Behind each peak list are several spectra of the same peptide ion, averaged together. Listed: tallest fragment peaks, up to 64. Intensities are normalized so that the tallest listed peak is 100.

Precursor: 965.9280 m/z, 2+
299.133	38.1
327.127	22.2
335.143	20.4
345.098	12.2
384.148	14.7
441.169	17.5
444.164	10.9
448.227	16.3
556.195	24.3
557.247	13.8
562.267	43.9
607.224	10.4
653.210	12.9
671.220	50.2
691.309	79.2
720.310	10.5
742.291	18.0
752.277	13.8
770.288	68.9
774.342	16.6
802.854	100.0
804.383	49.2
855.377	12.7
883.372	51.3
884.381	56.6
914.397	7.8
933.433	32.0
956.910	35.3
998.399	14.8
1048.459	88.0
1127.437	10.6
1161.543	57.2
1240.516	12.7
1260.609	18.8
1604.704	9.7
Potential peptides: {"YYGGN[Deamidated]DVIDEIENLC[Carbamidomethyl]R": "99%"}
Molecular formula: C82H123N21O31S
Assignments: y14^2+ 802.854 | y8 1048.459 | y5 691.309 | b7 770.288 | y9 1161.543 | y15^2+ 884.381 | b8 883.372 | b6 671.220 | y6 804.383 | y4 562.267 | a2 299.133 | parent-H2O^2+ 956.910 | y7 933.433 | b5 556.195 | b2 327.127 | y2 335.143 | y10 1260.609 | a7 742.291 | b4 441.169 | y13^2+ 774.342 | y3 448.227 | b9 998.399 | b3 384.148 | b7-H2O 752.277 | b6-H2O 653.210 | a8 855.377 | b11 1240.516 | GGN[Deamidated]D internal 345.098 | b10 1127.437 | y14 1604.704

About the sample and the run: The sample comes from Zea mays. Note that fragmentation was by CID.